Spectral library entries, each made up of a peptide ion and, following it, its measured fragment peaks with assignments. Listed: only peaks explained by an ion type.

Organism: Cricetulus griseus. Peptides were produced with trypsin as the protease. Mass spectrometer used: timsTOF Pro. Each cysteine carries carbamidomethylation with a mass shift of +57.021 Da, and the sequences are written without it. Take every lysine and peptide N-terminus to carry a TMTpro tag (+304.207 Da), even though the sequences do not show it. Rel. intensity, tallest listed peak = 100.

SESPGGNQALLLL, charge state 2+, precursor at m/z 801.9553
115.049 2 int. GG
227.176 2 y_2-H2O
454.205 3 int. PGGNQ
521.296 3 b_2
590.311 6 b_3-H2O
608.321 40 b_3
762.400 11 b_5
819.417 16 b_6
916.423 7 b_7-NH3
933.456 24 b_7
1061.511 67 b_8
1115.534 15 b_9-NH3
1132.567 100 b_9
1245.624 12 b_10
Reliability: secure